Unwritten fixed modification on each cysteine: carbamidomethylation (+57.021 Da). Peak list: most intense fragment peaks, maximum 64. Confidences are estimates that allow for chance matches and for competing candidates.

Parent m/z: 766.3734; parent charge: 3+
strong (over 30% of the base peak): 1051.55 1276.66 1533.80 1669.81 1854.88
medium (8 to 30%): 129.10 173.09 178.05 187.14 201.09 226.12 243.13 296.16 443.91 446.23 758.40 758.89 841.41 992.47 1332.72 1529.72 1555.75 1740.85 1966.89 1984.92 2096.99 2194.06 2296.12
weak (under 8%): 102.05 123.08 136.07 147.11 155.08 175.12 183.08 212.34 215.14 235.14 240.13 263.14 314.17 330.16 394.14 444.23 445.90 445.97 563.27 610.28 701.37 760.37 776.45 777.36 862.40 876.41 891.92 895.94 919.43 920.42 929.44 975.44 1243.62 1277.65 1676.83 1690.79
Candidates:
* EALENANTNTEVLKNM(+15.99)GYAAK - fairly high, 90%
PTMs: oxidation on M16 | Chemical formula: C96H157N27O36S | Calculated monoisotopic mass: 2296.1005 Da | Precursor error: -0.9 ppm | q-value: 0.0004 | Neutral mass: 2296.098 Da | Order not shown by the fragments: E1-A2, N7-A20
Fragment matches: 1854.88 y17, 1669.81 y15, 1740.85 y16, 201.09 b2, 129.10 y1-H2O, 992.47 y18^2, 173.09 a2, 296.16 b3-H2O, 136.07 Y immonium, 102.05 a1, 183.08 b2-H2O, 147.11 y1, 760.37 prec-H2O^3, 330.16 int. TEV, 610.28 b6-H2O, 314.17 b3, 919.43 y17-NH3^2

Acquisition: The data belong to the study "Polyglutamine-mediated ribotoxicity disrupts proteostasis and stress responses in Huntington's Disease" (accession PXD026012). The study's record names Homo sapiens and Mus musculus. The sample: method: HCD, Orbitrap MS/MS peak list (MaxQuant). enzyme=trypsin. Note that fragments of known charge are reported as if singly charged.